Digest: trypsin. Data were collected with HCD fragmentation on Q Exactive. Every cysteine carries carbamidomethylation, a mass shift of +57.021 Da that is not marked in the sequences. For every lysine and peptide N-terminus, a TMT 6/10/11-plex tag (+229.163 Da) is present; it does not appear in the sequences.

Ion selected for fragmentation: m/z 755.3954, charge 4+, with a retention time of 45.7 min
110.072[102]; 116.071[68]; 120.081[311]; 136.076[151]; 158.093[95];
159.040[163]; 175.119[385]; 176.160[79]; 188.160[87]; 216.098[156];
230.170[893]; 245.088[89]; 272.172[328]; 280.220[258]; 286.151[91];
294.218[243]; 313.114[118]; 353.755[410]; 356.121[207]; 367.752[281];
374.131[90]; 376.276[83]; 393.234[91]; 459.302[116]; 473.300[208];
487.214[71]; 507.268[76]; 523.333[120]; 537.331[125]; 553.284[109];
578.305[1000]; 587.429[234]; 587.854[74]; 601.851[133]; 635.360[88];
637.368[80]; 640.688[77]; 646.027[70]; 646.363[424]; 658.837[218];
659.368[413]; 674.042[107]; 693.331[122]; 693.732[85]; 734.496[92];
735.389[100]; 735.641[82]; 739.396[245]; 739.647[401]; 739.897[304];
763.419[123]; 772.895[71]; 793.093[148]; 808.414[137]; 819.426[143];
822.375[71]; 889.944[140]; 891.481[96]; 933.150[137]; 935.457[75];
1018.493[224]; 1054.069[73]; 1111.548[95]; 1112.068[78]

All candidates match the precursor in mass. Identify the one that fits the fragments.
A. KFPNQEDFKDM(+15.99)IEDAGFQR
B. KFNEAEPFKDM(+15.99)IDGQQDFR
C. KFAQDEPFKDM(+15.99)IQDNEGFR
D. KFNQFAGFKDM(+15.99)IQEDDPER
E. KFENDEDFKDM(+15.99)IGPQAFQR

The answer is A. The b and y ion matches total 15 for A, 6 for B, 5 for C, 5 for D and 6 for E.

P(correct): 99%
Assignments: 175.12 -> y1, 507.27 -> y4, 578.31 -> y5, 693.33 -> y6, 822.38 -> y7, 935.46 -> y8, 587.43 -> b1, 294.22 -> b1(2+), 734.50 -> b2, 367.75 -> b2(2+), 473.30 -> b4(2+), 537.33 -> b5(2+), 601.85 -> b6(2+), 659.37 -> b7(2+), 646.36 -> b10(3+), 158.09 -> y1-NH3, 286.15 -> y2-NH3, 1018.49 -> y9-CH4SO, 739.40 -> p-CH4SO(4+), 735.39 -> int(DFKD), 120.08 -> Imm-F, 230.17 -> intact tag, 739.65 -> p-CH4SO(4+) isotope, 739.90 -> p-CH4SO(4+) 2nd isotope